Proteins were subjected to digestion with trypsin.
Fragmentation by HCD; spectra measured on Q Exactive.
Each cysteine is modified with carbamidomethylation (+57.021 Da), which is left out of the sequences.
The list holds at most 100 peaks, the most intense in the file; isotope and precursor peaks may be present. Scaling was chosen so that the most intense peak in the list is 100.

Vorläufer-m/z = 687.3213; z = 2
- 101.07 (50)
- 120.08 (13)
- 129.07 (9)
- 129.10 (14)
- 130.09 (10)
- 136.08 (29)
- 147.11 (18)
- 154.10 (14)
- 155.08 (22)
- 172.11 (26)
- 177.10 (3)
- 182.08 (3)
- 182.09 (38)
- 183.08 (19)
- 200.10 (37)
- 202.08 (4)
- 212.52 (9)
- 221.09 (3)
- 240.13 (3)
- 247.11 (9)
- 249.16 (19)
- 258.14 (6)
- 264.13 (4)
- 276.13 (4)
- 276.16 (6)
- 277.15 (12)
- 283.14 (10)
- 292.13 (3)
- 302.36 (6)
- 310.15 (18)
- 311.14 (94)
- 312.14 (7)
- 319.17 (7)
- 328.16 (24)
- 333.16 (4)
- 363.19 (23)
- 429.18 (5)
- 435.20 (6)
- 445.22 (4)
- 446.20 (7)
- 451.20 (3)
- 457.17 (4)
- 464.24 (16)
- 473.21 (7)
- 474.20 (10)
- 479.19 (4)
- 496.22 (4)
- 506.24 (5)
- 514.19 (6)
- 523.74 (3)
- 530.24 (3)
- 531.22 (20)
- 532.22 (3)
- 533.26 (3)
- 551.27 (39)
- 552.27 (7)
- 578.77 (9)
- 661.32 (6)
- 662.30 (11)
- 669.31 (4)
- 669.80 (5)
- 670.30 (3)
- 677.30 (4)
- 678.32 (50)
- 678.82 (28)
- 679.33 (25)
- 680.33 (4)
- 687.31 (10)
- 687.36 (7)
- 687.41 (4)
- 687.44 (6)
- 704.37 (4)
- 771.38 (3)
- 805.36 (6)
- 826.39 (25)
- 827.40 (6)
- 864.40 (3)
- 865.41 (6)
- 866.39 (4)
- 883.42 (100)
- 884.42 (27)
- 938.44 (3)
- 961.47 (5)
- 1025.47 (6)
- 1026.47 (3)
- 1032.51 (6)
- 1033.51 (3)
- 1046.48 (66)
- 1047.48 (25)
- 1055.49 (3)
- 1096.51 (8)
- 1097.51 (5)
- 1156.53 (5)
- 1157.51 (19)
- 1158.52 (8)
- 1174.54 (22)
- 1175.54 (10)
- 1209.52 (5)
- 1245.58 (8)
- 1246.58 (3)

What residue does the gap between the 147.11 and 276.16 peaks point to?
The step is 129.05; glutamate (E) has residue mass 129.04 and matches it.

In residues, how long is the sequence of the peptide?
12 residues long.

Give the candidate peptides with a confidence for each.
QAQYGFQSTSEK
Confidence: 99%

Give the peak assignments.
101.07 → a1
120.08 → F immonium
129.10 → y1-H2O
130.09 → y1-NH3
136.08 → Y immonium
147.11 → y1
172.11 → a2
182.09 → b2-H2O
183.08 → b2-NH3
200.10 → b2
221.09 → int(YG)
258.14 → y2-H2O
264.13 → int(QY-CO)
276.13 → int(FQ)
276.16 → y2
292.13 → int(QY)
310.15 → b3-H2O
311.14 → b3-NH3
312.14 → b3-NH3+i
328.16 → b3
333.16 → int(GFQ)
363.19 → y3
464.24 → y4
473.21 → b4-H2O
474.20 → b4-NH3
496.22 → int(QYGF)
523.74 → y9^2
530.24 → b5-H2O
531.22 → b5-NH3
532.22 → b5-NH3+i
533.26 → y5-H2O
551.27 → y5
552.27 → y5+i
578.77 → y10-H2O^2
661.32 → y6-H2O
662.30 → y6-NH3
677.30 → b6-H2O
678.32 → parent-H2O^2
678.82 → parent-H2O^2+i
805.36 → b7-H2O
826.39 → y7
827.40 → y7+i
865.41 → y8-H2O
866.39 → y8-NH3
883.42 → y8
884.42 → y8+i
1046.48 → y9
1047.48 → y9+i
1156.53 → y10-H2O
1157.51 → y10-NH3
1158.52 → y10-NH3+i
1174.54 → y10
1175.54 → y10+i
1209.52 → b11-H2O
1245.58 → y11
1246.58 → y11+i

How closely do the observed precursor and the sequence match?
Theoretical m/z 687.3202; mass error +1.6 ppm.

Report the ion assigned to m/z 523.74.
The signal at m/z 523.74 corresponds to y9^2, namely the last 9 residues (YGFQSTSEK), charge 2+.